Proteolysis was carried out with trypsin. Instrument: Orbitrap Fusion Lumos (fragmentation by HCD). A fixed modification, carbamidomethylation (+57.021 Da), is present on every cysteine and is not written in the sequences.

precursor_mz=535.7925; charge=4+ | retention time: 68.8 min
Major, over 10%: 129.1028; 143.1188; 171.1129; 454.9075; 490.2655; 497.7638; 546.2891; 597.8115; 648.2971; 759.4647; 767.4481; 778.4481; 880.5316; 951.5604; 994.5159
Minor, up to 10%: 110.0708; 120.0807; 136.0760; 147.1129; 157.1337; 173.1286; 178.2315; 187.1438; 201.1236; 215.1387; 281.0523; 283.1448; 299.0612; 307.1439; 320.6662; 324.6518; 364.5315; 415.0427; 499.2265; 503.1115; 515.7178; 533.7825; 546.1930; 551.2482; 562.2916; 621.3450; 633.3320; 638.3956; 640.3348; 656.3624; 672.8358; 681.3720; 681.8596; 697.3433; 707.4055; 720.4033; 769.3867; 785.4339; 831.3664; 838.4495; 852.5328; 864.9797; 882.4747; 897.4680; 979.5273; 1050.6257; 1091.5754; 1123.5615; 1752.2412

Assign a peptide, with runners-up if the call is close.
TLLHLEAPAAGSPLEHAGLDK
Conf.: confident

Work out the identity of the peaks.
immonium H (110.07) | y1-H2O (129.10) | y1 (147.11) | a2 (187.14) | b2 (215.14) | y14^3+ (454.91) | y9^2+ (490.27) | y10^2+ (533.78) | y11^2+ (562.29) | y12^2+ (597.81) | y13^2+ (633.33) | y6 (640.33) | y14^2+ (681.86) | b6 (707.41) | y7 (769.39) | b7 (778.45) | y17^2+ (838.45) | y8 (882.47) | y9 (979.53) | y11 (1123.56)

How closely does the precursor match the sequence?
Taking 535.7904 as the calculated m/z, the error equals +4.0 ppm.

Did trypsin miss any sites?
There are none.

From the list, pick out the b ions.
b2, b6 and b7.

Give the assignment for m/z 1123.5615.
The signal at m/z 1123.5615 is annotated y11: the last 11 residues (GSPLEHAGLDK), charge 1+.